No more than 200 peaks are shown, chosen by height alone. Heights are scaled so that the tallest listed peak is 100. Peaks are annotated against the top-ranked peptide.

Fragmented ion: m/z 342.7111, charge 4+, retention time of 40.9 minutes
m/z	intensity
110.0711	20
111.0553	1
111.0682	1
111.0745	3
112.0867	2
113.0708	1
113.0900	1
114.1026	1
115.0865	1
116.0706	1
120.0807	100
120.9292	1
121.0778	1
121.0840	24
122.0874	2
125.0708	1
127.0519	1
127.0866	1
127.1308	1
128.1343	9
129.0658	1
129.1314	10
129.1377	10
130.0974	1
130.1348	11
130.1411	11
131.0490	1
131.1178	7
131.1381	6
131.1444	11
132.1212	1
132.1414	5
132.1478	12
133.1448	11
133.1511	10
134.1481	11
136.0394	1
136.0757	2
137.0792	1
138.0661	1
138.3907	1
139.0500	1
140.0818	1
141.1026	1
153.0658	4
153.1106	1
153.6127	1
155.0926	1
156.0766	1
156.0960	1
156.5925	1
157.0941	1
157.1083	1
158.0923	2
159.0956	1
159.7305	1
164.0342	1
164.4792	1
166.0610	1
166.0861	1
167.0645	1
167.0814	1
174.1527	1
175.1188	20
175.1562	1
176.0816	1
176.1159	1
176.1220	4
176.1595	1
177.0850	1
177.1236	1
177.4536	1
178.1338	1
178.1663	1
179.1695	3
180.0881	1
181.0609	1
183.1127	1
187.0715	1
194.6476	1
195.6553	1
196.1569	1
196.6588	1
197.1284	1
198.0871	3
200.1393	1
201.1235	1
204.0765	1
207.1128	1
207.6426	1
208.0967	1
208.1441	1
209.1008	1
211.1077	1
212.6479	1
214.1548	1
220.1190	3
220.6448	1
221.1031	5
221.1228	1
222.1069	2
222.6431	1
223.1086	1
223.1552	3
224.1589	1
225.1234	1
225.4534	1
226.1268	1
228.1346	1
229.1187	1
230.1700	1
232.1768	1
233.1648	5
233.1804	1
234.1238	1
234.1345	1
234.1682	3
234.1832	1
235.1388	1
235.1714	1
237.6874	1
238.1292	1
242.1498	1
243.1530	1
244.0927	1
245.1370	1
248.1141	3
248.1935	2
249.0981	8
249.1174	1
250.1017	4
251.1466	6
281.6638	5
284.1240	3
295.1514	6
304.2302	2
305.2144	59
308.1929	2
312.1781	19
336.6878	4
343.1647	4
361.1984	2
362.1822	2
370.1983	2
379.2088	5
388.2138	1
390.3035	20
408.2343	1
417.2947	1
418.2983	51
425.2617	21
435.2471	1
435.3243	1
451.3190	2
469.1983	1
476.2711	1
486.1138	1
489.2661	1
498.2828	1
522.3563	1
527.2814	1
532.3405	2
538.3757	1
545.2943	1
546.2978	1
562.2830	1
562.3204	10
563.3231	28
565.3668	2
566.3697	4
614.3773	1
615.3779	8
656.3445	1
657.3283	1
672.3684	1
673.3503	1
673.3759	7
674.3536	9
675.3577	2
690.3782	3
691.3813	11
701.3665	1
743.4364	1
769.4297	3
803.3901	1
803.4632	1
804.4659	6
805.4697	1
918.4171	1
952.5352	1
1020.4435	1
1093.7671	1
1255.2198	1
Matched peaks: 110.0711 = immonium H; 111.0745 = immonium H isotope; 112.0867 = immonium R-17; 113.0900 = immonium R-17 isotope; 120.0807 = immonium F; 121.0840 = immonium F isotope; 122.0874 = immonium F 2nd isotope; 127.1308 = tag reporter; 128.1343 = tag reporter; 129.1314 = tag reporter; 129.1377 = tag reporter; 130.1348 = tag reporter; 130.1411 = tag reporter; 131.1381 = tag reporter; 131.1444 = tag reporter; 132.1414 = tag reporter; 132.1478 = tag reporter; 133.1448 = tag reporter; 133.1511 = tag reporter; 134.1481 = tag reporter; 156.5925 = y2^2; 157.1083 = y1-18; 158.0923 = y1-17; 159.0956 = y1-17 isotope; 175.1188 = y1; 214.1548 = int LQ-28; 242.1498 = int LQ; 281.6638 = y4^2; 295.1514 = y2-17; 305.2144 = whole tag; 312.1781 = y2; 379.2088 = int LQH; 390.3035 = a1; 408.2343 = y3-17; 418.2983 = b1; 425.2617 = y3; 545.2943 = y4-17; 562.3204 = y4; 565.3668 = b2; 673.3503 = y5-17; 690.3782 = y5; 803.4632 = y6
Best match: [TMTpro]-LFLQHIHR
ID confidence: 0.99
Not ruled out: none
Formula: C58[13C]7H103N17[15N]2O13; Error: -0.4 ppm; Bonds covered: 7 of 7; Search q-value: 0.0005; Neutral mass: 1366.815 Da; Order taken from the database: none

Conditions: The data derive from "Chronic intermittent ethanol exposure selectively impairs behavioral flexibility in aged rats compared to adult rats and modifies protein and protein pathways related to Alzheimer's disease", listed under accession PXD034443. Sample from Rattus norvegicus. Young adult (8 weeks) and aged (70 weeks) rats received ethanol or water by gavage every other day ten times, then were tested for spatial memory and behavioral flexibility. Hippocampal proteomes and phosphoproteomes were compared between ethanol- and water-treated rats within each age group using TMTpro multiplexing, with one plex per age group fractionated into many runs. Sample conditions: material: hippocampus; time: aged (70 weeks old at start); tmt mix: ethanol gavage and water gavage rats; fraction: 23. Proteins were cut into peptides with trypsin. Recorded on Q Exactive HF.